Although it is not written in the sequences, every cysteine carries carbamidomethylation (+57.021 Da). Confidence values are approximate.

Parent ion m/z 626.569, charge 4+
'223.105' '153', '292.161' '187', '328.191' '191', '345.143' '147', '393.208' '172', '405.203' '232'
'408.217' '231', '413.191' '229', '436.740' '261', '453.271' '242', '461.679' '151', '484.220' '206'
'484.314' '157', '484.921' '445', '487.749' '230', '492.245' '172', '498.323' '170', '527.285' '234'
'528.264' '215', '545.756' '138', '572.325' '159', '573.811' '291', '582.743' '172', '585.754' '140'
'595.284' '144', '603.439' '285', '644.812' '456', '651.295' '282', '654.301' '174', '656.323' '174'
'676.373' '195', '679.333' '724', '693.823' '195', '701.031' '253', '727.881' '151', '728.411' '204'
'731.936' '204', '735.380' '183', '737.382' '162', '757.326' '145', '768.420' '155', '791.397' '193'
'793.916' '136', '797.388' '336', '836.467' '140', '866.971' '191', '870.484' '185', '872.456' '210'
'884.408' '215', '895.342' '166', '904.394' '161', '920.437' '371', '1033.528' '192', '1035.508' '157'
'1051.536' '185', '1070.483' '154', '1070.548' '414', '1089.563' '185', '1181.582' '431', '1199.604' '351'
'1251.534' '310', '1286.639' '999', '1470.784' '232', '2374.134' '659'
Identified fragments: 1286.64 -> y10, 679.33 -> y11++, 1181.58 -> y9-H2O, 1070.55 -> y8, 920.44 -> b7, 1199.60 -> y9, 797.39 -> y19+++, 573.81 -> b9++, 872.46 -> y6, 791.40 -> b6, 1033.53 -> b8, 735.38 -> y5, 572.33 -> y4
Suggested sequence: LQYKEEEILASEPTHYFIHR, probability 99%
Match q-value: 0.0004; Source protein: Fibrous sheath-interacting protein 2 (Fsip2, A2ARZ3); Position in protein: 6863-6882; Observed mass: 2502.247 Da; Order taken from the database: Q2-E6, P13-T14, F17-R20

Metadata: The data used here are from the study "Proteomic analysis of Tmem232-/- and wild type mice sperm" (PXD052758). Taxon: Mus musculus. Sample conditions: material: sperm from caudal epididymis; time: 8 weeks old; multiplexed genotypes: Tmem232 knockout and wild type. enzyme=trypsin. Instrument: timsTOF Pro. Note that fragments of known charge are reported as if singly charged.